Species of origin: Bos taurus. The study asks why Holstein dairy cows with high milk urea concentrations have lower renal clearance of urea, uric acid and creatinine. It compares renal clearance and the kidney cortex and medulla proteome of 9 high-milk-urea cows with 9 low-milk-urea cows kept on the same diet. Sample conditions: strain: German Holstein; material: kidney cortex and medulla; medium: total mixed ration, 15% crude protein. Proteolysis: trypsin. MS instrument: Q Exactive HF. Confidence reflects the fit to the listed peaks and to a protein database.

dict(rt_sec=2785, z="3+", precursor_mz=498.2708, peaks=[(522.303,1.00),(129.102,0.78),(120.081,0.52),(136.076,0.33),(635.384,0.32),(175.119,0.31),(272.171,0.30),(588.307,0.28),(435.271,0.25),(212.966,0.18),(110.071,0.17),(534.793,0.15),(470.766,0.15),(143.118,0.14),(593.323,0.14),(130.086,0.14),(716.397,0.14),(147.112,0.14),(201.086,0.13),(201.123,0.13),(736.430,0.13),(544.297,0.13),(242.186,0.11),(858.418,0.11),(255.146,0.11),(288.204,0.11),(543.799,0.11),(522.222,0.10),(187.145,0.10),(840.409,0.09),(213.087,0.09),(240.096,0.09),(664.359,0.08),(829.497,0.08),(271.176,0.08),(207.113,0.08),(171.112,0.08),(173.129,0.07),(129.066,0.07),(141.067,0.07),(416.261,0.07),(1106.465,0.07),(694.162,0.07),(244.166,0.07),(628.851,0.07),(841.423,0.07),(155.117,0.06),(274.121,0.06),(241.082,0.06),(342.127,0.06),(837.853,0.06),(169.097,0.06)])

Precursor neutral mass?
1491.791 Da, calculated as (m/z − 1.00728) × 3.

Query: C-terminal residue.
The residue is arginine (R).

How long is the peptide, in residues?
Number of residues: 12.

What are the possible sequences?
#1 LKQEEETLSFIR | 0.99

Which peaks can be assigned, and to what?
175.119	y1
288.204	y2
435.271	y3
522.303	y4
635.384	y5
736.430	y6
242.186	b2
858.418	b7
271.176	y2-NH3
840.409	b7-H2O
120.081	immonium F

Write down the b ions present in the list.
b2 and b7.